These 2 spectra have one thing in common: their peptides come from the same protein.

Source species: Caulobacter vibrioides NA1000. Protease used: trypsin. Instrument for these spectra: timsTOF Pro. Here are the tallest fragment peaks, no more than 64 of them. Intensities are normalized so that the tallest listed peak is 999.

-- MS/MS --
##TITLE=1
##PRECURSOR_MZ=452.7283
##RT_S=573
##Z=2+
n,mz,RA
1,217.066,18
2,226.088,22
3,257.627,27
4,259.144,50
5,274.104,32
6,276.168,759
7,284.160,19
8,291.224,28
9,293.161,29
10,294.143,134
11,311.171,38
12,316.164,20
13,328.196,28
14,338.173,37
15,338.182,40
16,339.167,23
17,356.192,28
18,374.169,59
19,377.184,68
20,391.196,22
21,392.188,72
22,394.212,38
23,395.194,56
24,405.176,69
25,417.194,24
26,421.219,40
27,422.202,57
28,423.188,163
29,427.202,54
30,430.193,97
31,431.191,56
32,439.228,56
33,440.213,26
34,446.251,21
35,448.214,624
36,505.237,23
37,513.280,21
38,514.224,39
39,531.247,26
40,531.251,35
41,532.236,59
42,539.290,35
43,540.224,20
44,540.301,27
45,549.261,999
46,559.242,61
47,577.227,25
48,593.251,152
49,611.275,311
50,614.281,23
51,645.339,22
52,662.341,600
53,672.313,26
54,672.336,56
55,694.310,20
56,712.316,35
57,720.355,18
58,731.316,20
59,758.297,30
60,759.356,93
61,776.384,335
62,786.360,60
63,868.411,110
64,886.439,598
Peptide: QNLTGDTR - 99%
Labelled peaks:
259.14 → y2-NH3
274.10 → internal-TGD
276.17 → y2
328.20 → a3
338.18 → b3-H2O
339.17 → b3-NH3
356.19 → b3
374.17 → y3-NH3
391.20 → y3
431.19 → y4-NH3
439.23 → b4-H2O
440.21 → b4-NH3
448.21 → y4
531.25 → y5-H2O
532.24 → y5-NH3
549.26 → y5
611.28 → b6-H2O
662.34 → y6
712.32 → b7-H2O
759.36 → y7-NH3
776.38 → y7

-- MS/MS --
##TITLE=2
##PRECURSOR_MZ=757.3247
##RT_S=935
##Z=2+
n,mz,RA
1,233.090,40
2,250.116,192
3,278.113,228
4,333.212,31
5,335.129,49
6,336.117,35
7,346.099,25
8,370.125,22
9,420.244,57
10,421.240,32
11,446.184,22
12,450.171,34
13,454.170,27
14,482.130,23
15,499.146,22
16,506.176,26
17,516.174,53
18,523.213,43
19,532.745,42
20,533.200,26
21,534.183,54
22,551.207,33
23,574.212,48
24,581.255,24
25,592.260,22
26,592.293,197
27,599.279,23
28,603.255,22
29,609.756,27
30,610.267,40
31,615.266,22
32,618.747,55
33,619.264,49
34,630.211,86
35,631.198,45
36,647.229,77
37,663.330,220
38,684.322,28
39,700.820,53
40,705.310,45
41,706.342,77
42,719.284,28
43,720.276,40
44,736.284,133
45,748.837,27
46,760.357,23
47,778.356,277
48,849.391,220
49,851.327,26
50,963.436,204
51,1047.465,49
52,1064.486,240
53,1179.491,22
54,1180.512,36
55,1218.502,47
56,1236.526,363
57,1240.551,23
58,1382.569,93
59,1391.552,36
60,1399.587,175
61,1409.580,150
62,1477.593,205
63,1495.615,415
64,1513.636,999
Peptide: NYGDTNADAGDSVSK - 99%
Labelled peaks:
250.12 → a2
278.11 → b2
333.21 → y3
335.13 → b3
336.12 → internal-YGD
420.24 → y4
523.21 → a5
532.75 → y11^2
533.20 → b5-H2O
534.18 → b5-NH3
551.21 → b5
581.26 → y12-H2O^2
592.29 → y6
663.33 → y7
736.28 → b7
778.36 → y8
849.39 → y9
963.44 → y10
1047.47 → y11-NH3
1064.49 → y11
1236.53 → y13
1382.57 → y14-NH3
1399.59 → y14
1513.64 → precursor

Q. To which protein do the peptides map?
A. TonB-dependent receptor (CCNA_01021, A0A0H3C6A4).

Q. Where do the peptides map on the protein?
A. QNLTGDTR (717-724), NYGDTNADAGDSVSK (725-739).

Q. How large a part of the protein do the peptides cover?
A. 23 of 1037 amino acid residues (2%).